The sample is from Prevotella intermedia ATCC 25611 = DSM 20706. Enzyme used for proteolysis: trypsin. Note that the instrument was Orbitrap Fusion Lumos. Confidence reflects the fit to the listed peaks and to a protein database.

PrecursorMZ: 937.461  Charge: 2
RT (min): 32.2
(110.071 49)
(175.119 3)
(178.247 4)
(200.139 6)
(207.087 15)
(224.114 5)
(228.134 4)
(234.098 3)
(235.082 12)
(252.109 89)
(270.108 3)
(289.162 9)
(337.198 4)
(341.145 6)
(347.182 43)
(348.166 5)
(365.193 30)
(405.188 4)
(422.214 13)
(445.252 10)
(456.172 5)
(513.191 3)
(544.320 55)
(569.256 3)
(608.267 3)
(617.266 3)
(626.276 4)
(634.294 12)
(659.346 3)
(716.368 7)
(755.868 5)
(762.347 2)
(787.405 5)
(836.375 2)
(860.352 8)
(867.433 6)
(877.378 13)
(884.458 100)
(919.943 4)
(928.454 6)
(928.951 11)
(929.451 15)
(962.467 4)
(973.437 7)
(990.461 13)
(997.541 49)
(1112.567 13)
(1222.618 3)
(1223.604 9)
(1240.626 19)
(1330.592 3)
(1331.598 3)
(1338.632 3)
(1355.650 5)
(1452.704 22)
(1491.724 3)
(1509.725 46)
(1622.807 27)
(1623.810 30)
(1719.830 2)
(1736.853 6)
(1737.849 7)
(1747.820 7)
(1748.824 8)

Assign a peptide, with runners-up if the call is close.
HNIGPDQDIPAGDVGVGGR, probability 99%

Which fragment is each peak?
884.458 (y10) | 252.109 (b2) | 544.320 (y6) | 110.071 (imm. H) | 997.541 (y11) | 1509.725 (y16) | 347.182 (b3-H2O) | 1623.810 (y17 iso1) | 365.193 (b3) | 1622.807 (y17) | 1452.704 (y15) | 1240.626 (y13) | 929.451 (precursor-NH3++ iso1) | 422.214 (b4) | 990.461 (b9) | 877.378 (b8) | 1112.567 (y12) | 235.082 (b2-NH3) | 634.294 (b6) | 928.951 (precursor-NH3++) | 445.252 (y5) | 1223.604 (y13-NH3) | 289.162 (y3) | 860.352 (b8-NH3) | 1737.849 (y18 iso1) | 973.437 (b9-NH3) | 716.368 (y8) | 200.139 (internal NI-CO) | 928.454 (precursor-H2O++) | 341.145 (internal PDQ) | 1736.853 (y18) | 867.433 (y10-NH3) | 787.405 (y9) | 224.114 (a2) | 1355.650 (y14) | 348.166 (b3-NH3) | 456.172 (internal PDQD) | 962.467 (a9) | 337.198 (a3) | 228.134 (internal NI) | 405.188 (b4-NH3) | 569.256 (internal PDQDI) | 1331.598 (b13 iso1) | 234.098 (b2-H2O) | 1338.632 (y14-NH3) | 1491.724 (y16-H2O) | 1330.592 (b13) | 175.119 (y1) | 617.266 (b6-NH3) | 270.108 (internal GPD) | 659.346 (y7) | 1222.618 (y13-H2O) | 762.347 (b7) | 1719.830 (y18-NH3)

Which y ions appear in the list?
y1, y3, y5, y6, y7, y8, y9, y10, y11, y12, y13, y14, y15, y16, y17 and y18.

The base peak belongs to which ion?
The peak at m/z 884.458 is the ion y10, which here means the last 10 residues (PAGDVGVGGR), charge 1+.